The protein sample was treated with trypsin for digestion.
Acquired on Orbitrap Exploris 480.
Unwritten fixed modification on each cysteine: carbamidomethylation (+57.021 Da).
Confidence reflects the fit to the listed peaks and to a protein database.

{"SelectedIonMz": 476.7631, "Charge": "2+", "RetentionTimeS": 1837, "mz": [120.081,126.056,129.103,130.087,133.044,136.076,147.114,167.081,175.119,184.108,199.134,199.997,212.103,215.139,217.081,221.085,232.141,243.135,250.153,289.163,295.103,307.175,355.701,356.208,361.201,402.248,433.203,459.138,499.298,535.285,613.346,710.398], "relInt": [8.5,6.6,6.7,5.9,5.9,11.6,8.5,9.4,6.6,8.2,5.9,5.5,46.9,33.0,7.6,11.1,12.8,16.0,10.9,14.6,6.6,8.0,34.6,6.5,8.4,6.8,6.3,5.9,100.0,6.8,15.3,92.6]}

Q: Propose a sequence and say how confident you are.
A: IEPNPIGGR
Probability correct: 0.99

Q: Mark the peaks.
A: 175.119 y1; 184.108 internal PN-CO; 212.103 internal PN; 215.139 a2; 232.141 y2; 243.135 b2; 250.153 y5^2; 289.163 y3; 307.175 y6^2; 355.701 y7^2; 402.248 y4; 499.298 y5; 613.346 y6; 710.398 y7

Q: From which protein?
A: DNA, SC113 (AO090113000195, Q2U5C8, Aspergillus oryzae), residues 96 to 104.

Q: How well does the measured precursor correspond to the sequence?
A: By calculation the m/z is 476.7642, which means an error of -2.2 ppm.